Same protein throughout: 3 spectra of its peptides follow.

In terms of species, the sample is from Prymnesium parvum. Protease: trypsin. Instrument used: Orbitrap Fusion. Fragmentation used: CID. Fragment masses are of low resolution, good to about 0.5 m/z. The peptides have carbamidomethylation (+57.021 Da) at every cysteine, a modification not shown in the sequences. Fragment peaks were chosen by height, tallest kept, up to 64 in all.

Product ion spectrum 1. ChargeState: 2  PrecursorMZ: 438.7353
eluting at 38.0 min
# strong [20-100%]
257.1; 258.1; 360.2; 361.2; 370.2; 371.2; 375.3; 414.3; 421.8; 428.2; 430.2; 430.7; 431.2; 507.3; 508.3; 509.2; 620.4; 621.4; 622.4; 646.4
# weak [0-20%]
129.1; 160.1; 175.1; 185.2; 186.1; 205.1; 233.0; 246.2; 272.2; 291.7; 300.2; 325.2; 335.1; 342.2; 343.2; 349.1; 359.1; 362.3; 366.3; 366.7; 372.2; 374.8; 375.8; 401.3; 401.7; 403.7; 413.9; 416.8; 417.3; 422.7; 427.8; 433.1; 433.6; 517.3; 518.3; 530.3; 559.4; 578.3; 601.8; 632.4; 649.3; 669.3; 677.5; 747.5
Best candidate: AGQLFNAR
Posterior probability: 0.99
Fragment annotation:
- y1 +R, 175.1
- y2 +A, 246.2
- y3 +N, 360.2
- y4 +F, 507.3
- y5 +L, 620.4
- y6^2+ +Q, 374.8
- b2 +AG, 129.1
- b3 +Q, 257.1
- b4 +L, 370.2
- b5 +F, 517.3
- y3-H2O or a4, 342.2
- prec-NH3^2+, 430.7

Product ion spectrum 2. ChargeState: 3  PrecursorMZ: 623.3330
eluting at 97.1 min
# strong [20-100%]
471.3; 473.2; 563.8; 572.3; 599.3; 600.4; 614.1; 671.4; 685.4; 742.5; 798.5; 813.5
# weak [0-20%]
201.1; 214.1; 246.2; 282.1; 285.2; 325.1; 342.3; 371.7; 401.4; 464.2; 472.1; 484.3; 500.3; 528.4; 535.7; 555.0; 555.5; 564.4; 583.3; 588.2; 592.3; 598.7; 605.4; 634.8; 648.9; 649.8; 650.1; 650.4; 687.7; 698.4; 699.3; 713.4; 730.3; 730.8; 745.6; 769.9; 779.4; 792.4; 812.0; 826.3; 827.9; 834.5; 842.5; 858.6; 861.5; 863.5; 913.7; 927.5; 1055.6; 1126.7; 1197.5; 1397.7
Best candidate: AAAAGMVLLEQAAAEPGAVK
Posterior probability: 0.99
Fragment annotation:
- y2 +VK, 246.2
- y5 +PGA, 471.3
- y7 +AE, 671.4
- y8 +A, 742.5
- y8^2+, 371.7
- y9 +A, 813.5
- y11^2+ +EQ, 535.7
- y12^2+ +L, 592.3
- y13^2+ +L, 648.9
- y14^2+ +V, 698.4
- y16^2+ +GM, 792.4
- y17^2+ +A, 827.9
- y18^2+ +A, 863.5
- b3 +AAA, 214.1
- b4 +A, 285.2
- b5 +G, 342.3
- b6 +M, 473.2
- b7 +V, 572.3
- b8 +L, 685.4
- b9 +L, 798.5
- b10 +E, 927.5
- b10^2+, 464.2
- b11 +Q, 1055.6
- b11^2+, 528.4
- b12 +A, 1126.7
- b12^2+, 563.8
- b13^2+ +A, 599.3
- b14^2+ +A, 634.8
- b15 +E, 1397.7
- b15^2+, 699.3
- b18^2+ +PGA, 812.0
- b19^2+ +V, 861.5
- y5 isotope, 472.1

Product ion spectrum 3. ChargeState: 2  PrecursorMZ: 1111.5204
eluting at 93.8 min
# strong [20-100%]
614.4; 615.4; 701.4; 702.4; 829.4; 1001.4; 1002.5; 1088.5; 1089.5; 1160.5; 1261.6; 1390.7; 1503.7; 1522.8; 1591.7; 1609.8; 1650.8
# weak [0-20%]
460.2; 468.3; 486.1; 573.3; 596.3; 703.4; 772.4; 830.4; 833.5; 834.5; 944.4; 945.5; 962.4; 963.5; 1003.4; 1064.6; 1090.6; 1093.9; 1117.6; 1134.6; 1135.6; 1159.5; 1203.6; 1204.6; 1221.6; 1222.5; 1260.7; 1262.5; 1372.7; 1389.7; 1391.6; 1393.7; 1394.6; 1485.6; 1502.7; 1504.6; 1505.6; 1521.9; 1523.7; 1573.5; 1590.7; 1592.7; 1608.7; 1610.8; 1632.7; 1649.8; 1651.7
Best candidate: TDSGLVFLETASGDGASPGPTDK
Posterior probability: 0.99
Fragment annotation:
- y4, 460.2
- y6 +PG, 614.4
- y7 +S, 701.4
- y8 +A, 772.4
- y9 +G, 829.4
- y10 +D, 944.4
- y11 +G, 1001.4
- y12 +S, 1088.5
- y13 +A, 1159.5
- y15 +ET, 1389.7
- y16 +L, 1502.7
- y17 +F, 1649.8
- b6, 573.3
- b8 +FL, 833.5
- b9 +E, 962.4
- b11 +TA, 1134.6
- b12 +S, 1221.6
- b14 +GD, 1393.7
- b16 +GA, 1521.9
- b17 +S, 1608.7
- y6-H2O, 596.3
- y15-NH3, 1372.7
- y16-NH3, 1485.6
- y17-NH3, 1632.7
- b11-NH3, 1117.6
- b12-H2O, 1203.6
- b16-H2O, 1503.7
- b17-H2O, 1590.7
- y14 or b13-H2O, 1260.7
- y6 isotope, 615.4
- y9 isotope, 830.4
- b8 isotope, 834.5
- y10 isotope, 945.5
- b12 isotope, 1222.5
- b16-H2O isotope, 1504.6

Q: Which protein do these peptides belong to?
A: peptidylprolyl isomerase (AB1Y20_018434, A0AB34JPW5).

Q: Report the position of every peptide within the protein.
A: AGQLFNAR (100-107), AAAAGMVLLEQAAAEPGAVK (115-134), TDSGLVFLETASGDGASPGPTDK (135-157).

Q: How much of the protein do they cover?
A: 51/240 residues (21%).